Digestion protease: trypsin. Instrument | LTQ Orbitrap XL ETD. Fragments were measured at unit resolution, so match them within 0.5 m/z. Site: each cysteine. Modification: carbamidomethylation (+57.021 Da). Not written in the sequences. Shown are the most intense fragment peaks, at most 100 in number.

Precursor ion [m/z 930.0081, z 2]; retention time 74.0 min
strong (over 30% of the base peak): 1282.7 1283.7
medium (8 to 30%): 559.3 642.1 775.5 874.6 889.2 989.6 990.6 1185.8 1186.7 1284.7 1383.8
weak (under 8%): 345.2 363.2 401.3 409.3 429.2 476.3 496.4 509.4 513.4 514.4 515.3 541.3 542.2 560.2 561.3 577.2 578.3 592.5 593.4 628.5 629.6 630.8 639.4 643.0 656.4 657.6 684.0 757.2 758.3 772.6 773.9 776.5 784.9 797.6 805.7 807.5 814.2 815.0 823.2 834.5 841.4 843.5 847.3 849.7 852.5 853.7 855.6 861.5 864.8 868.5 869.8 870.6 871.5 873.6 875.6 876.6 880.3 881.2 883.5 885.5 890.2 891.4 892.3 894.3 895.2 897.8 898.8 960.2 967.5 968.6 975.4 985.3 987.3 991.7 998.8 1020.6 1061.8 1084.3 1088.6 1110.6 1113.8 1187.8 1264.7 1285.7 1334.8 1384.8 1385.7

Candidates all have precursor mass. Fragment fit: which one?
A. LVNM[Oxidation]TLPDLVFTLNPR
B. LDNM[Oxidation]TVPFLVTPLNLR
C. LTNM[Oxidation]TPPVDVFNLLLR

The answer is LTNM[Oxidation]TPPVDVFNLLLR, option C.

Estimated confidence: confident, 99%
Peak assignments: 1282.7 y11+ | 1283.7 y11+ isotope | 642.1 y11++ | 989.6 y8+ | 1185.8 y10+ | 559.3 b5-H2O+ | 990.6 y8+ isotope | 775.5 y6+ | 874.6 y7+ | 1186.7 y10+ isotope | 1383.8 y12+ | 628.5 y5+ | 1384.8 y12+ isotope | 577.2 b5+ | 870.6 b8+ | 875.6 y7+ isotope | 401.3 y3+ | 514.4 y4+ | 496.4 y4-H2O+ | 1088.6 y9+ | 871.5 b8+ isotope | 852.5 b8-H2O+ | 578.3 b5+ isotope | 967.5 b9-H2O+ | 1264.7 y11-H2O+